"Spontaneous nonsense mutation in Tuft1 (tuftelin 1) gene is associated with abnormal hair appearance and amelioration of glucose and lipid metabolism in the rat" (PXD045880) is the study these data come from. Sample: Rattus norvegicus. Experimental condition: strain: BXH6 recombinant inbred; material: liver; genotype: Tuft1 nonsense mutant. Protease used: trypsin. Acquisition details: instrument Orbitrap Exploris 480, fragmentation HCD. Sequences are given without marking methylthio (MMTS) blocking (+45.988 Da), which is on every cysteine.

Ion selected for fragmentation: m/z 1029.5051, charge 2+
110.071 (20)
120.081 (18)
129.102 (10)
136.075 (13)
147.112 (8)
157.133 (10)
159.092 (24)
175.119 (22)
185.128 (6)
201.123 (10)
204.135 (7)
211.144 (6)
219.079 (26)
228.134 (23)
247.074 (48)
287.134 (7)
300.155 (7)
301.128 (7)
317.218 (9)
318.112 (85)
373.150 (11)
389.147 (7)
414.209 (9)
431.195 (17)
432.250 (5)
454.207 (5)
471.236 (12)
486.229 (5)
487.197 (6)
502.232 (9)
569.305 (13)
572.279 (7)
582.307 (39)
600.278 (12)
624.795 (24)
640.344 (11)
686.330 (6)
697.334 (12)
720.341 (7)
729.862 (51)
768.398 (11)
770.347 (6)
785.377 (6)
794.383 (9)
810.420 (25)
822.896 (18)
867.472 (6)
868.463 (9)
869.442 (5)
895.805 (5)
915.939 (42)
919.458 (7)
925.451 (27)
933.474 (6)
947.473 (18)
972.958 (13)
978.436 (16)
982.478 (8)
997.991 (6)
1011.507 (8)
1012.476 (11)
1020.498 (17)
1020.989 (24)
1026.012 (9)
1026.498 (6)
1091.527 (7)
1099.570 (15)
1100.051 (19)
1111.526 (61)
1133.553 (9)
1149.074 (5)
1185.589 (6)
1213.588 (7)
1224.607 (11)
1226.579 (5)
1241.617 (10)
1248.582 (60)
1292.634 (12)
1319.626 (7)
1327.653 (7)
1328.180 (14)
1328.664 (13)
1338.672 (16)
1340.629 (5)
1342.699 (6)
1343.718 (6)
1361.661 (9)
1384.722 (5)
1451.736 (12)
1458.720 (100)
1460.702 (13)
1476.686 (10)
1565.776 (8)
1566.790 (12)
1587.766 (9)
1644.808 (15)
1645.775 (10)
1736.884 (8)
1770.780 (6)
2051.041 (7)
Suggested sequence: LNWGEPIHWDLDMYIR 99%
Modifications: none
Formula: C96H136N24O25S
Calculated monoisotopic mass: 2056.9829 Da
Error: +6.2 ppm
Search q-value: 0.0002
Precursor neutral mass: 2056.996 Da
Interpreted peaks:
ion	m/z
imm H	110.07
imm Y	136.08
imm W	159.09
y1+	175.12
int PI	211.14
int DM-CO	219.08
b2+	228.13
int DM	247.07
int NW	301.13
int WGE	373.15
b3+	414.21
b4-NH3+	454.21
b4+	471.24
int NWGE	487.20
y4+	582.31
b5+	600.28
b10++	624.80
b6+	697.33
y11++	729.86
y12-H2O++	785.38
y12++	794.38
b7+	810.42
y13++	822.90
y14++	915.94
y7+	925.45
b8+	947.47
y15++	972.96
parent-H2O++	1020.50
parent-NH3++	1020.99
y8+	1111.53
b9+	1133.55
b10+	1248.58
b11+	1361.66
y11+	1458.72
b12+	1476.69
y12+	1587.77
b14+	1770.78